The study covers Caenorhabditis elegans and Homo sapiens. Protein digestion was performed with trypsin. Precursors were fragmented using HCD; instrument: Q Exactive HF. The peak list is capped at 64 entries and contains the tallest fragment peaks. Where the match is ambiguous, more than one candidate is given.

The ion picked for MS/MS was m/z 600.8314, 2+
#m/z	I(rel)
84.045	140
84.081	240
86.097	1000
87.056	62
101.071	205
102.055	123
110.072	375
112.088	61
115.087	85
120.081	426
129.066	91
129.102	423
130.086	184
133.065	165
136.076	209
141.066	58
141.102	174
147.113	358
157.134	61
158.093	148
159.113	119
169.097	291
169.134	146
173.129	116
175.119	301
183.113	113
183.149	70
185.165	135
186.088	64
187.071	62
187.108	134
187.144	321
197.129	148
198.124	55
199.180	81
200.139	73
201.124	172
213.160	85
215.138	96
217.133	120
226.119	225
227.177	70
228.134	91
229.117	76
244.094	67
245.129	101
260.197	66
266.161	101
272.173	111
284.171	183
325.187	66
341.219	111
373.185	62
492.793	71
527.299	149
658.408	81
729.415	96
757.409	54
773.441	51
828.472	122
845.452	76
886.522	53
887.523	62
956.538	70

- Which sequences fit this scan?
  FPQVQAFVHK - 0.99

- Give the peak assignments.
  84.045 (Imm-Q-17) | 84.081 (Imm-K-17) | 101.071 (Imm-Q) | 110.072 (Imm-H) | 120.081 (Imm-F) | 129.102 (y1-18) | 130.086 (y1-17) | 147.113 (y1) | 217.133 (a2) | 245.129 (b2) | 266.161 (y2-18) | 284.171 (y2) | 325.187 (int PQV) | 373.185 (b3) | 527.299 (y9^2) | 729.415 (y6) | 828.472 (y7) | 956.538 (y8)

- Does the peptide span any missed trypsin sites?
  Zero missed sites.

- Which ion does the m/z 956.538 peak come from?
  At m/z 956.538: y8, corresponding to the last 8 residues (QVQAFVHK), charge 1+.

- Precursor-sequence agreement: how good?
  The computed m/z is 600.8298; the error is therefore +2.6 ppm.

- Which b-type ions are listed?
  b2 and b3.